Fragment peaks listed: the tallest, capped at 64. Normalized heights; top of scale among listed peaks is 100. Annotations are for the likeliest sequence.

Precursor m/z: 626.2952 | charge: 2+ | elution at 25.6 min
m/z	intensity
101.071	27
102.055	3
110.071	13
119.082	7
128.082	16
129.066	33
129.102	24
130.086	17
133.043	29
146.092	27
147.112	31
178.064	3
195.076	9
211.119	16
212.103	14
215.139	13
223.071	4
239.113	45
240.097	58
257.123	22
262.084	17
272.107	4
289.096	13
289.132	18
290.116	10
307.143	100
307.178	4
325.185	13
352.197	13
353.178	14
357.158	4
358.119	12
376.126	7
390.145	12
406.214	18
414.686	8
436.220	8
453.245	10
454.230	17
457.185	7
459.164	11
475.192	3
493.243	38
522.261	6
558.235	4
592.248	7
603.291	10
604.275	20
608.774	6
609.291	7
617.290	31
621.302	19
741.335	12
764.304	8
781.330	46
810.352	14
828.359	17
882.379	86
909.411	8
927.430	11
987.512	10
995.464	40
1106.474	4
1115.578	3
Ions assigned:
y1 147.112
y2 307.143
y3 406.214
y4 493.243
y5 621.302
y6 781.330
y7 882.379
y8 995.464
b2 257.123
y1-18 129.102
y1-17 130.086
y2-18 289.132
y2-17 290.116
y5-18 603.291
y5-17 604.275
y6-17 764.304
b2-18 239.113
b2-17 240.097
b3-18 352.197
b3-17 353.178
b4-18 453.245
b4-17 454.230
b6-18 741.335
b7-18 828.359
b8-18 927.430
a1 101.071
parent-18^2 617.290
internal-IT 215.139
internal-TC[Carbamidomethyl] 262.084
internal-C[Carbamidomethyl]Q 289.096
internal-C[Carbamidomethyl]QS-18 358.119
internal-C[Carbamidomethyl]QS 376.126
internal-TC[Carbamidomethyl]Q 390.145
internal-C[Carbamidomethyl]QSV 475.192
immonium C(cam) 133.043
Proposed sequence: QQITC[Carbamidomethyl]QSVC[Carbamidomethyl]K
Posterior probability: 99%
Error: +0.9 ppm
Bond coverage: 8 of 9
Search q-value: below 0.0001

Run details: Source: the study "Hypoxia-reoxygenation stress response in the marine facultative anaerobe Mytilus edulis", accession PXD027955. Material from Mytilus edulis was analysed. The sample: material: digestive gland mitochondria; extract: phosphoprotein enrichment; treatment: normoxic control. The digestion used trypsin. Which instrument? Q Exactive.